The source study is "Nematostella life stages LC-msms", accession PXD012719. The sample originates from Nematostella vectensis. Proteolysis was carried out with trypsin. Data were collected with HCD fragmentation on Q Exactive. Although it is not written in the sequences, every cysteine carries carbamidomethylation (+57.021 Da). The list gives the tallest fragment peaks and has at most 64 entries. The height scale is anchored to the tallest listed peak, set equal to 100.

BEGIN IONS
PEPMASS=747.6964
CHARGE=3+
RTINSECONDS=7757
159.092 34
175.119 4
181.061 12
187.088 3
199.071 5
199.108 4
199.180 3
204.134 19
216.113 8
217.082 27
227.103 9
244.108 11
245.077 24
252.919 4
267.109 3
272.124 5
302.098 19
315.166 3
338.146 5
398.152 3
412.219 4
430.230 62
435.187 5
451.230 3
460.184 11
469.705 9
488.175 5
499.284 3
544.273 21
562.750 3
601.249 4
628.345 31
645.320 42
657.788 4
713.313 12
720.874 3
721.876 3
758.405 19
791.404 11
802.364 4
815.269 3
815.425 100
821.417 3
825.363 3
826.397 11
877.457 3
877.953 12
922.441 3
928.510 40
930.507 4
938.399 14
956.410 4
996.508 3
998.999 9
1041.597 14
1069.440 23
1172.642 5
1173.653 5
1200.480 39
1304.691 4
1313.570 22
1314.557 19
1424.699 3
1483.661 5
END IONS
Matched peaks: 204.134 -> y2 +GK; 430.230 -> y4 +PE; 544.273 -> y5 +N; 645.320 -> y6 +T; 758.405 -> y7 +L; 815.425 -> y8 +G; 928.510 -> y9 +L; 1041.597 -> y10 +I; 1172.642 -> y11 +M; 720.874 -> y13(2+) +HM; 877.457 -> y16(2+) +LAE; 998.999 -> y18(2+) +GW; 245.077 -> b2 +DE; 302.098 -> b3 +G; 488.175 -> b4 +W; 938.399 -> b8; 469.705 -> b8(2+); 1069.440 -> b9 +M; 1200.480 -> b10 +M; 1313.570 -> b11 +I; 1483.661 -> b13 +LG; 315.166 -> y3-H2O; 412.219 -> y4-H2O; 217.082 -> a2; 460.184 -> a4; 199.108 -> int(PE-CO); 216.113 -> int(GW-CO); 227.103 -> int(PE); 244.108 -> int(GW); 267.109 -> int(EH); 338.146 -> int(AEH); 398.152 -> int(EHM); 451.230 -> int(LAEH); 159.092 -> imm(W); 1173.653 -> y11 isotope
Peptide: DEGWLAEHMMILGLTNPEGK - 0.99
Molecular formula: C98H153N25O31S2
Matched intensity: 77%
Bond coverage: 14 of 19
Protein's organism: Nematostella vectensis
Observed mass: 2240.067 Da